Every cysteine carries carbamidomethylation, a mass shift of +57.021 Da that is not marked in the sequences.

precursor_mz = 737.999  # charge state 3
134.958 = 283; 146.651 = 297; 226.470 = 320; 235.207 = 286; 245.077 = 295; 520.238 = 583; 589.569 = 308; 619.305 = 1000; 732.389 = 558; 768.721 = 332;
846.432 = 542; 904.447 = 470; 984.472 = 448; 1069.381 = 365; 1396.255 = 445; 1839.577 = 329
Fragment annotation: y4 (520.24); y5 (619.31); y6 (732.39); y7 (846.43); y15++ (904.45); b2 (245.08); b8 (1069.38)
Interpretation: DECYTRDEPSLNLVDETR (0.90)
Modified residues: only the fixed ones; Calculated monoisotopic mass: 2210.9750 Da; Share of listed intensity explained: 56%; Backbone bonds with an ion: 7 of 17; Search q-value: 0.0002; Protein match: Trithorax group protein osa (LOC113499557, A0A7E5W5B5); Residues the ladder does not order: D1-E2, Y4-E8, P9-L11, D15-R18

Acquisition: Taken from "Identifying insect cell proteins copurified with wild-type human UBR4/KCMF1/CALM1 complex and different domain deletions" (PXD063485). Organism: Trichoplusia ni. Sample details: strain: High Five cells; material: purified recombinant human UBR4/KCMF1/CALM1 complex with copurified insect proteins; extract: HisTrap affinity and size-exclusion purification. Cleavage enzyme: Asp-N. Data were collected with HCD fragmentation on Orbitrap Exploris 480.